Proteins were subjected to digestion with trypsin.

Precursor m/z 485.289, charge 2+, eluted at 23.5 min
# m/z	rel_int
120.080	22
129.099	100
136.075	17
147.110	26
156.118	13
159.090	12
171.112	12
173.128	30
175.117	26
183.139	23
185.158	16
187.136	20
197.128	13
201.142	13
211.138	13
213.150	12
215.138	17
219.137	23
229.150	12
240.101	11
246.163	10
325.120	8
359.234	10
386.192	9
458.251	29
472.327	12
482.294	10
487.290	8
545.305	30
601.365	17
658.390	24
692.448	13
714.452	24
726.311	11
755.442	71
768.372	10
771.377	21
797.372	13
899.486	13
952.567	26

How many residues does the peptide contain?
8 residues in total.

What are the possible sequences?
ITPLQLER
Conf.: 99%

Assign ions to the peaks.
[(175.117, "y1"), (197.128, "b2-H2O"), (215.138, "b2"), (545.305, "y4"), (658.390, "y5"), (755.442, "y6")]

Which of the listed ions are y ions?
y1, y4, y5 and y6.

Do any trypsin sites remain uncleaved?
There are none.

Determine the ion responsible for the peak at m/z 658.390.
mz=658.390; ion=y5; description=the last 5 residues (LQLER), charge 1+